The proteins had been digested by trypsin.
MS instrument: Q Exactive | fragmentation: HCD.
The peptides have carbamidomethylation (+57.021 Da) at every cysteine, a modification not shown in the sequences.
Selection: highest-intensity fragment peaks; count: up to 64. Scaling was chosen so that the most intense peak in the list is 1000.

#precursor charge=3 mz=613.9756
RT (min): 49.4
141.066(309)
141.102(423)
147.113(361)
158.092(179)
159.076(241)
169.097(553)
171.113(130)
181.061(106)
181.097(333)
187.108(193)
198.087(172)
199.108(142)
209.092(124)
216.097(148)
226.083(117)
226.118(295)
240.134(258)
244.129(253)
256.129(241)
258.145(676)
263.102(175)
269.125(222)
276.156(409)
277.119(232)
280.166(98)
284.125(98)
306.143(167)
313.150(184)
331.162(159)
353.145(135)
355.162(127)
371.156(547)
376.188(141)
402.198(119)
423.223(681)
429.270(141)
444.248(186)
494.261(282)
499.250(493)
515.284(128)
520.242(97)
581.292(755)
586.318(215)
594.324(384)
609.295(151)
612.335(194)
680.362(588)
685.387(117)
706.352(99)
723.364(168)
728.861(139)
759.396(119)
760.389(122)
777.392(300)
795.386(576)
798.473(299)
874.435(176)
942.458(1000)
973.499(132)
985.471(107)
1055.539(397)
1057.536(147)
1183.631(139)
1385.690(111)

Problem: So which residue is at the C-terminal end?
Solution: Lysine, symbol K.

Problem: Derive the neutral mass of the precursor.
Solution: Neutral mass = 3 × (m/z − 1.00728) = 1838.905 Da.

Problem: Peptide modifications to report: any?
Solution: No modifications to list.

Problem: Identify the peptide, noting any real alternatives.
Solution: ASQPASDKIFDVSAFEK
How sure: confident

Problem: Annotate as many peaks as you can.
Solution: 141.07 is b2-H2O; 141.10 is PA-CO internal; 147.11 is y1; 159.08 is b2; 169.10 is PA internal; 187.11 is VS internal; 198.09 is SQ-H2O internal; 216.10 is SQ internal; 226.12 is QP internal; 244.13 is DK internal; 256.13 is PAS internal; 258.15 is y2-H2O; 263.10 is FD internal; 269.13 is b3-H2O; 276.16 is y2; 277.12 is FE internal; 306.14 is SAF internal; 313.15 is SQP internal; 331.16 is SDK internal; 371.16 is PASD internal; 376.19 is IFD internal; 402.20 is ASDK internal; 423.22 is y3; 444.25 is SDKI internal; 494.26 is y4; 499.25 is PASDK internal; 581.29 is y5; 612.34 is PASDKI internal; 680.36 is y6; 777.39 is y14++; 795.39 is y7; 942.46 is y8; 1055.54 is y9; 1183.63 is y10; 1385.69 is y12

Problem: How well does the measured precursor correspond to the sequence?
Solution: The mass error is 0.0 ppm, as the calculated m/z is 613.9756.